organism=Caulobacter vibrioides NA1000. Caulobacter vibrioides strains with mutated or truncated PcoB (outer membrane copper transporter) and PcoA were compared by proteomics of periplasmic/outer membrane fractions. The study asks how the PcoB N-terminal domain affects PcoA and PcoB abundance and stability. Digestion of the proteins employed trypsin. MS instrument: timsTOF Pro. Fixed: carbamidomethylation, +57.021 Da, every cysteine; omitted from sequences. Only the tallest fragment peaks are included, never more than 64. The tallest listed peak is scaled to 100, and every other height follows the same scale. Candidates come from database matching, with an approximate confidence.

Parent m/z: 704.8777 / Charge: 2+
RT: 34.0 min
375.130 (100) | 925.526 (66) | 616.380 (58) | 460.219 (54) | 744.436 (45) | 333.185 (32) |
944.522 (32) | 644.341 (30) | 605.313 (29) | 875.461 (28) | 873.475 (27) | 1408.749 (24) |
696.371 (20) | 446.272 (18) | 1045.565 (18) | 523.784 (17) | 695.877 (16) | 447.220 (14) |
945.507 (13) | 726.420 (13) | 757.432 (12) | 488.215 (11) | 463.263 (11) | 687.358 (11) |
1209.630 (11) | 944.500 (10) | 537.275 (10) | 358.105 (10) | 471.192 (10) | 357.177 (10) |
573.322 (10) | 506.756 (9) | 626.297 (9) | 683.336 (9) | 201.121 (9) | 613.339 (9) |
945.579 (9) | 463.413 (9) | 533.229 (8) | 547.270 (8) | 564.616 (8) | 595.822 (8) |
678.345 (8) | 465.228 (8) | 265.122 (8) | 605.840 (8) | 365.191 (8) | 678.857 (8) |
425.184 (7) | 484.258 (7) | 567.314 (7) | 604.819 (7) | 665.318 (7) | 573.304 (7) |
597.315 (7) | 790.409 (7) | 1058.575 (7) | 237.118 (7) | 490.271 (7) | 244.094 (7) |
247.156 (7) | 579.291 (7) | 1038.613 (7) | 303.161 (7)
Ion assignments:
* 201.12 = b2
* 333.19 = y3
* 446.27 = y4
* 447.22 = b4-H2O
* 465.23 = b4
* 595.82 = y11-H2O++
* 604.82 = y11++
* 616.38 = y6
* 665.32 = b6
* 695.88 = prec-H2O++
* 696.37 = prec-NH3++
* 726.42 = y7-H2O
* 744.44 = y7
* 873.48 = y8
* 944.52 = y9
* 1045.57 = y10
* 1408.75 = prec
Leading candidate: SLYTAQ(+0.98)QGLISAR
Confidence: very strong, 99%
Elemental formula: C61H101N17O21
Error: +3.6 ppm
Matched intensity: 35%
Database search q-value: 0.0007
Organism: Caulobacter vibrioides